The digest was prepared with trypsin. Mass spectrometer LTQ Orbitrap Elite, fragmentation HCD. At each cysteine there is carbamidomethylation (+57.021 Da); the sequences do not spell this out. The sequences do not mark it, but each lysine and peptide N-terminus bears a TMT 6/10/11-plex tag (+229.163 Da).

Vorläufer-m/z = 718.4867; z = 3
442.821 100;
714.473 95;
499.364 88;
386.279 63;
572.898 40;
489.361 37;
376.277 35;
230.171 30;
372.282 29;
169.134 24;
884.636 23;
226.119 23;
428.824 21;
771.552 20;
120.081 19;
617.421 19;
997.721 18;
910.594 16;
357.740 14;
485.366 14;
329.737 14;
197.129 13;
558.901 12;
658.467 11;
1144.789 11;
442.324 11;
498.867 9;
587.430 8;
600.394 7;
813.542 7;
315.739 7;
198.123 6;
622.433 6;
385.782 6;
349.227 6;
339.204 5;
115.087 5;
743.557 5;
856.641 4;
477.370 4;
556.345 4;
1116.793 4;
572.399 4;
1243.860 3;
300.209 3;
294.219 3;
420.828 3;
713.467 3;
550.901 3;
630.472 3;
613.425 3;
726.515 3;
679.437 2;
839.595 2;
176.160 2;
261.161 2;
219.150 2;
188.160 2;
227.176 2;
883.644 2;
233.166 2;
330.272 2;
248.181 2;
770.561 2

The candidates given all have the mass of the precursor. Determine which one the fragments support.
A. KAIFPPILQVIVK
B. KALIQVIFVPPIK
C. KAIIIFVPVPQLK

C; KAIIIFVPVPQLK.

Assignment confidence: 99%
Matched peaks:
  120.081 Imm-F
  169.134 int VP-CO
  197.129 int VP
  198.123 int PQ-CO
  226.119 int PQ
  227.176 int II
  230.171 whole tag
  233.166 int IF-CO
  261.161 int IF
  294.219 b1++
  329.737 b2++
  339.204 int PQL
  349.227 y4-NH3++
  357.740 y4++
  376.277 y1+
  386.279 b3++
  442.821 b4++
  489.361 y2+
  499.364 b5++
  572.898 b6++
  587.430 b1+
  600.394 y3-NH3+
  613.425 b7-H2O++
  617.421 y3+
  622.433 b7++
  630.472 a2+
  658.467 b2+
  714.473 y4+
  743.557 a3+
  771.552 b3+
  813.542 y5+
  856.641 a4+
  884.636 b4+
  910.594 y6+
  997.721 b5+
  1116.793 a6+
  1144.789 b6+
  1243.860 b7+